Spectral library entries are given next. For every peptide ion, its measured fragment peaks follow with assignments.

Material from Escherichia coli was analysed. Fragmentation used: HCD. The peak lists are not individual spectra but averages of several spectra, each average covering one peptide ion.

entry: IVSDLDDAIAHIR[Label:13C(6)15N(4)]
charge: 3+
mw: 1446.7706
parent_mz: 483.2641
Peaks
    90.095 13
    92.564 12
    110.071 100 "imm H"
    115.050 13
    120.081 31
    120.095 6
    136.075 40
    157.060 26
    159.112 9
    166.061 4
    167.103 11
    175.071 18 "internal-SD-CO"
    175.118 9
    181.108 3 "internal-AH-CO"
    183.112 11
    185.164 79 "a2"
    192.076 9
    199.107 24
    201.123 39
    203.066 27 "internal-SD"
    209.092 7
    209.102 34 "internal-AH"
    211.144 10
    213.159 16 "b2"
    223.155 12 "internal-HI-CO"
    227.102 46
    231.060 9 "internal-DD"
    251.149 10 "internal-HI"
    280.186 8
    284.123 8
    285.134 11
    298.210 17 "y2"
    302.097 12 "internal-DDA"
    320.657 4
    346.175 11
    374.169 27
    374.205 4
    393.223 7 "internal-AIAH"
    413.689 21
    435.269 24 "y3"
    469.254 16
    488.282 9
    503.248 8
    505.305 4
    506.306 71 "y4"
    582.337 8
    601.365 5
    619.389 27 "y5"
    672.405 5
    690.427 51 "y6"
    805.452 27 "y7"
    920.481 36 "y8"
Conf.: 99%

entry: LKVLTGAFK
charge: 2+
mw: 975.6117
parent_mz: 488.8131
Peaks
    102.055 1
    120.081 4 "imm F"
    123.989 1
    126.055 3
    129.102 24 "y1-H2O"
    130.087 2 "y1-NH3"
    132.081 2
    134.993 7
    136.076 1
    147.113 4 "y1"
    159.092 1
    160.043 1
    175.120 3
    176.020 3
    178.054 4
    187.087 2
    192.015 2
    192.999 3
    194.031 7
    195.186 1
    210.026 100
    212.041 22
    230.131 2
    234.145 1
    242.186 3 "b2"
    258.124 1
    260.041 7
    278.051 2
    286.140 1
    294.182 2 "y2"
    303.434 3
    341.255 2 "b3"
    346.028 2
    364.037 9
    385.212 2
    422.240 1 "y4"
    423.758 1 "y8-NH3++"
    432.273 3 "y8++"
    444.233 1
    454.049 4
    471.075 4
    472.057 1
    479.750 1
    523.289 3 "y5"
    567.320 1
    636.372 5 "y6"
    717.424 2 "y7-H2O"
    718.418 4 "y7-NH3"
    735.440 13 "y7"
Conf.: 99%

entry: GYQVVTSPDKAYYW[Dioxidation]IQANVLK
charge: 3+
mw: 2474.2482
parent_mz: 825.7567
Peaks
    101.071 66 "imm Q"
    110.071 10
    129.102 29 "y1-H2O"
    130.086 10 "y1-NH3"
    136.076 74 "imm Y"
    147.113 21 "y1"
    174.055 9
    193.097 55 "a2"
    199.180 9
    200.139 15 "internal-KA"
    221.092 35 "b2"
    228.134 13 "internal-QV"
    252.109 16
    260.196 32 "y2"
    270.144 16
    303.441 31
    341.181 24 "internal-PDK"
    349.151 100 "b3"
    359.265 10 "y3"
    399.178 30
    412.218 11 "internal-PDKA"
    448.218 52 "b4"
    473.308 11 "y4"
    498.242 19
    544.346 24 "y5"
    547.286 14 "b5"
    581.281 16
    599.288 12
    600.301 18
    655.375 9 "y6-NH3"
    672.409 33 "y6"
    673.403 11 "y6 M+1"
    694.367 40
    712.378 19
    725.845 17
    726.372 20
    765.396 14
    785.495 26 "y7"
    797.454 12
    798.443 13
    807.445 17
    808.456 18
    817.400 13
    817.915 17
    861.466 11
    870.948 40 "y14++"
    914.467 21 "y15++"
    956.451 13
    964.992 37 "y16++"
    986.521 11 "y8-NH3"
    1003.557 25 "y8"
    1004.545 17 "y8 M+1"
    1014.526 59 "y17++"
    1024.527 17
    1064.061 39 "y18++"
    1065.550 12
    1073.533 9
    1146.567 16 "b11"
    1147.554 11 "b11 M+1"
    1166.629 38 "y9"
    1309.628 16 "b12"
    1329.690 26 "y10"
    1381.653 10
    1400.715 19 "y11"
Conf.: 99%